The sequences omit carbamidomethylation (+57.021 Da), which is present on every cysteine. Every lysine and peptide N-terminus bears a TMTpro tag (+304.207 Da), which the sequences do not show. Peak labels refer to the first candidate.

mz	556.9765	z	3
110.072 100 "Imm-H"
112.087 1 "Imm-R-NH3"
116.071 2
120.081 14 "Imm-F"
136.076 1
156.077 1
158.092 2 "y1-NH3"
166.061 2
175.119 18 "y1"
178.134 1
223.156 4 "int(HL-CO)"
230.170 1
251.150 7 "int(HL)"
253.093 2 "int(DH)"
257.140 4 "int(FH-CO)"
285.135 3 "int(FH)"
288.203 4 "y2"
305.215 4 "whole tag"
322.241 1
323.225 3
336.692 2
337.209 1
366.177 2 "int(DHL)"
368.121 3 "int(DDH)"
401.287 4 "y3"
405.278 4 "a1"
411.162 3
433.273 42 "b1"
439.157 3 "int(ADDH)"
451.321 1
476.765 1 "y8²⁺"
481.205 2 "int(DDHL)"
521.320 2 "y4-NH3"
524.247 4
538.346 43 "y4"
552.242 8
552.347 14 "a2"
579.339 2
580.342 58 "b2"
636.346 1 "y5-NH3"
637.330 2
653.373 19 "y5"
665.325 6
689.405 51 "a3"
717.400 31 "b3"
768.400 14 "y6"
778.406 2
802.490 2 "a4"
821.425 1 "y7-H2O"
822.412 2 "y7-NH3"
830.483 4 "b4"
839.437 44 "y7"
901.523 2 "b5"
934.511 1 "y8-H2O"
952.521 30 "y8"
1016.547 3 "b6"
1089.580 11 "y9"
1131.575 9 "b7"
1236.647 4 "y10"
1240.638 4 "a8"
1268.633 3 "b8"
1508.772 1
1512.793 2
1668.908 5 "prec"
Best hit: QFHLADDHLLR (99%)
Modifications: only the fixed ones
Formula: C69[13C]7H118N20[15N]2O20
Matched intensity: 92%
Backbone bonds with an ion: 10 of 10
Protein: 1,4-alpha-glucan-branching enzyme-like (LOC103054599, A0A9F2R3F0)
Protein's organism: Python bivittatus
Observed mass: 1667.908 Da
Residues the ladder does not order: none

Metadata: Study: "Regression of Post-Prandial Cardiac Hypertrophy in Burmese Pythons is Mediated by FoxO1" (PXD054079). The origin of the sample is Python bivittatus. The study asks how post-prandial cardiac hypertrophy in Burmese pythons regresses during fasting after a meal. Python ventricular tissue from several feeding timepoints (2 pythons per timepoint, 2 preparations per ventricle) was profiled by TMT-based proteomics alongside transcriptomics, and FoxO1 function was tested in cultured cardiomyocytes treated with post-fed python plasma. The sample: material: heart ventricle tissue; mixed: pooled feeding timepoints (TMT multiplex). Digestion: trypsin. Instrument for these spectra: Q Exactive HF-X. Fragments with a clear isotope pattern were recalculated as singly charged ions.